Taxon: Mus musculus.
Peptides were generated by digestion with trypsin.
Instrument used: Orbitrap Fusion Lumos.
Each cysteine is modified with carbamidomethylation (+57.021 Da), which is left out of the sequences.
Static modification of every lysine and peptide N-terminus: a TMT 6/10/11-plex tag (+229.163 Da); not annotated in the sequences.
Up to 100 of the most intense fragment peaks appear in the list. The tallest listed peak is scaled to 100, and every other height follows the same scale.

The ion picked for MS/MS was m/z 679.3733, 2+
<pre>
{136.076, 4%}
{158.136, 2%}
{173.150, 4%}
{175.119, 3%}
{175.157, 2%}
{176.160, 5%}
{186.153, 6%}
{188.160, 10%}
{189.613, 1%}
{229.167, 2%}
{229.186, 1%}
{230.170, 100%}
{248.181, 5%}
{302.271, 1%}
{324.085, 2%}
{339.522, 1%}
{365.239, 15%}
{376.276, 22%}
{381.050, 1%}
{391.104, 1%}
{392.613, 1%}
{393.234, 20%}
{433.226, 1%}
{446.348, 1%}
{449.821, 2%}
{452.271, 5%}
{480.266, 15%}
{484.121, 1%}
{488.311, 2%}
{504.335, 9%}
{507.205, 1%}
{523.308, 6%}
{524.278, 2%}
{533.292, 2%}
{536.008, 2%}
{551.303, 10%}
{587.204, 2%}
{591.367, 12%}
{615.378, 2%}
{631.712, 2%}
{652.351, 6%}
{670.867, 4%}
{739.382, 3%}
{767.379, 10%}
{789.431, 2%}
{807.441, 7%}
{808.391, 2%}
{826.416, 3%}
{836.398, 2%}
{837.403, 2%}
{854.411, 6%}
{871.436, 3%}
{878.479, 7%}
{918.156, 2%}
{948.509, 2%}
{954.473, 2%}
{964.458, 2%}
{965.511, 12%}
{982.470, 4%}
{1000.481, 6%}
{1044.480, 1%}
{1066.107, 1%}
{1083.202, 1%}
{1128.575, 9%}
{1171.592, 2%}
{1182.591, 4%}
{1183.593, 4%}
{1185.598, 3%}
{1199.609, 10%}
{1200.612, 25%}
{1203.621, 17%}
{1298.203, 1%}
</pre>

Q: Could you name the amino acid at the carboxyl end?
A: It is lysine (K).

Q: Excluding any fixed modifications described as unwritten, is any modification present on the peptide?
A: No modification to report.

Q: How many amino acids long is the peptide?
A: A total of 8 residues.

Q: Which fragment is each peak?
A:
ion	m/z
Y immonium	136.076
intact tag	230.170
a1	365.239
y1	376.276
b1	393.234
a2	452.271
b2	480.266
y2	504.335
a3	523.308
b3-H2O	533.292
b3	551.303
y3	591.367
a5	739.382
b5	767.379
y5-H2O	789.431
y5	807.441
a6	826.416
b6-H2O	836.398
b6	854.411
y6	878.479
a7	954.473
b7-H2O	964.458
y7	965.511
b7	982.470

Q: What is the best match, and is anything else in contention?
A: YSAESSQK (99%)

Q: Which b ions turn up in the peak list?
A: b1, b2, b3, b5, b6 and b7.